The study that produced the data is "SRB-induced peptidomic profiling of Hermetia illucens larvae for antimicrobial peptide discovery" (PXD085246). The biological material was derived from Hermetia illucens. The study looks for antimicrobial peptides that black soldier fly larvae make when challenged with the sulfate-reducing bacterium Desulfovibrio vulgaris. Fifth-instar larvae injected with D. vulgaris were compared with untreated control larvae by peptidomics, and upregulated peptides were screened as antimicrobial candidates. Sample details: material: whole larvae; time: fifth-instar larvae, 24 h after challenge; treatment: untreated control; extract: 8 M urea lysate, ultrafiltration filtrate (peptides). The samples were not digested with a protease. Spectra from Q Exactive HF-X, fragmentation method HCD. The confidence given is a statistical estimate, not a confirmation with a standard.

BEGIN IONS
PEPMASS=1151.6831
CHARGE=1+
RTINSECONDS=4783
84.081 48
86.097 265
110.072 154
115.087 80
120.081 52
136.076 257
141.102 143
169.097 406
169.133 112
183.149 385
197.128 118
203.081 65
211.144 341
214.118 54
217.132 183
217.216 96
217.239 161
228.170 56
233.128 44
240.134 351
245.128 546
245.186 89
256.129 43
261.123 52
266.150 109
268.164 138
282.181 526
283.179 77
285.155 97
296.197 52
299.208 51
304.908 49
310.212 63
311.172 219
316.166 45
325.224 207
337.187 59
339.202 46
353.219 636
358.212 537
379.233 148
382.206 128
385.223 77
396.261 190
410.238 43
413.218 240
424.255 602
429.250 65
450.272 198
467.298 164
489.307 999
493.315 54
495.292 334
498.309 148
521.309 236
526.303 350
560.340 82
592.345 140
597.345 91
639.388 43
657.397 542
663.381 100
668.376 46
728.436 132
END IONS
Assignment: AAPIAAPAPFLL - 99%
Mods: none
Calculated monoisotopic mass: 1150.6750 Da
Precursor error: +0.7 ppm
Explained intensity: 62%
Bond coverage: 7 of 11
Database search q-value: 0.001
Protein match: Uncharacterized protein (HERILL_LOCUS5706, A0A7R8ULI3)
Location: 88-99
Neutral mass: 1150.676 Da
Order not fixed by the main ion series: A1-P3, P9-F10
Peaks accounted for: 245.186 -> y2 | 489.307 -> y4 | 560.340 -> y5 | 657.397 -> y6 | 728.436 -> y7 | 240.134 -> b3 | 353.219 -> b4 | 424.255 -> b5 | 495.292 -> b6 | 592.345 -> b7 | 663.381 -> b8 | 115.087 -> a2 | 325.224 -> a4 | 396.261 -> a5 | 467.298 -> a6 | 266.150 -> int(PAP) | 282.181 -> int(API) | 311.172 -> int(AAPA) | 316.166 -> int(APF) | 337.187 -> int(APAP) | 358.212 -> int(PFL) | 413.218 -> int(PAPF) | 429.250 -> int(APFL) | 450.272 -> int(PIAAP) | 521.309 -> int(PIAAPA) | 526.303 -> int(PAPFL) | 86.097 -> Imm-L/I | 120.081 -> Imm-F